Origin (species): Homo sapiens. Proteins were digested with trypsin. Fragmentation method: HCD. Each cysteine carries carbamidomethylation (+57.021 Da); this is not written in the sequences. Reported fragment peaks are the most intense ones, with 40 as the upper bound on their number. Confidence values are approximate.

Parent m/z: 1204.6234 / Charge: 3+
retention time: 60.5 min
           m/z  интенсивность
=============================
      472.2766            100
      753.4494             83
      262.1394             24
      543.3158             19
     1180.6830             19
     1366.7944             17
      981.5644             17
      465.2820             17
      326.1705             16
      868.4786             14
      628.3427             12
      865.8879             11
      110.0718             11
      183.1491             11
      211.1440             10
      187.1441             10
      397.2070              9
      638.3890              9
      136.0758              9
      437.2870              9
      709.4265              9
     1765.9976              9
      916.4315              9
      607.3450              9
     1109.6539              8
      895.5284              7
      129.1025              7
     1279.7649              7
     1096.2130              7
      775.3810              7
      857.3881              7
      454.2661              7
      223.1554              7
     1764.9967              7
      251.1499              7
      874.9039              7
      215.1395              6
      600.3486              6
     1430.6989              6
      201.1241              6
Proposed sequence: TILHYM(ox)GTSTFSEYTVVADISVAKIDPLAPLDK
ID confidence: very strong
Modifications: oxidation on M6
Chemical formula: C164H259N37O52S
Calculated monoisotopic mass: 3610.8481 Da
Precursor error: +0.1 ppm
Cleavages seen: 16 of 32
Source protein: Alcohol dehydrogenase class-3 (ADH5, P11766)
Residues the ladder does not order: T1-I2, L3-H4, G7-T15, V17-I20, P27-L28, P30-L31, D32-K33
Labelled peaks: 110.0718: imm(H); 129.1025: y1-H2O; 136.0758: imm(Y); 183.1491: internal PL-CO; 187.1441: a2; 201.1241: internal TV; 211.1440: internal PL; 215.1395: b2; 223.1554: internal LH-CO; 251.1499: internal LH; 262.1394: y2; 326.1705: internal IDP; 397.2070: internal DPLA; 437.2870: a4; 454.2661: y4-H2O; 465.2820: b4; 472.2766: y4; 543.3158: y5; 600.3486: a5; 607.3450: internal PLAPLD; 628.3427: b5; 638.3890: y6-H2O; 753.4494: y7; 775.3810: b6; 865.8879: b15-H2O^2; 868.4786: y8; 874.9039: b15^2; 981.5644: y9; 1109.6539: y10; 1180.6830: y11; 1279.7649: y12; 1366.7944: y13; 1764.9967: y17; 1765.9976: y17 isotope